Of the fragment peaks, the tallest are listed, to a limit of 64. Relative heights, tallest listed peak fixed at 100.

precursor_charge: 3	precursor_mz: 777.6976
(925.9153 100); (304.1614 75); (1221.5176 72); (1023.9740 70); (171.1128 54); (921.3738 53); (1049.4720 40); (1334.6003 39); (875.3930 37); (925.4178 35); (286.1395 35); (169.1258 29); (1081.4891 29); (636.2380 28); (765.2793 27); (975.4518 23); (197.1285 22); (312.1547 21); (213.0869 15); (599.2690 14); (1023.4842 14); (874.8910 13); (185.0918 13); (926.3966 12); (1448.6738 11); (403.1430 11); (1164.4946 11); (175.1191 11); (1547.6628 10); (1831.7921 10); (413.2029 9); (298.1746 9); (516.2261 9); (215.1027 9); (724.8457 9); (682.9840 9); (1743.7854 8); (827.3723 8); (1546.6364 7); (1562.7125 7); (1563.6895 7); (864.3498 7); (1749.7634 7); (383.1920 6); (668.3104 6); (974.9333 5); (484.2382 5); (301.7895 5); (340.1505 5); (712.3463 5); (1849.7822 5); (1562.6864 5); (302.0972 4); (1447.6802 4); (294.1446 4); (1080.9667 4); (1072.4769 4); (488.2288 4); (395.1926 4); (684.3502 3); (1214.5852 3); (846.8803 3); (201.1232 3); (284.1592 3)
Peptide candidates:
1. AVDPVTGEDILGDKGVEGC(cam)DER: 99%
Mods: carbamidomethylation on C19; Formula: C95H155N27O39S; Calculated mass: 2330.0696 Da; Cleavages seen: 17 of 21; Protein: fructose-bisphosphatase (SMACR_01121, A0A8S8ZS63); Position in protein: 317-338; Observed mass: 2330.071 Da
Labelled peaks: y1 (175.12); y2 (304.16); y5 (636.24); y6 (765.28); y7 (864.35); y8 (921.37); y9 (1049.47); y10 (1164.49); y11 (1221.52); y12 (1334.60); y13 (1447.68); y14 (1562.71); y16++ (874.89); y17++ (925.42); y19++ (1023.48); b2 (171.11); b3 (286.14); b4 (383.19); y20-NH3++ (1072.48); int. DP-CO (185.09); int. PV (197.13); int. VT (201.12); int. DP (213.09); int. VD (215.10); int. PVT (298.17); int. GED (302.10); int. VDP (312.15); int. TGED (403.14); int. DPVT (413.20); int. PVTGE (484.24); int. PVTGED (599.27)

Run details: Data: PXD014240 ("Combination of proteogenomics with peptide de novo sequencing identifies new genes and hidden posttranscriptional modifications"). The sample material stems from Sordaria macrospora. Experimental condition: strain: R19027 (wild type); genotype: wild type; genome: PRJNA391581; material: mycelium; time: 7 days; medium: BMM liquid medium; method: trypsin digestion, pH 8. Digestion of the proteins employed trypsin.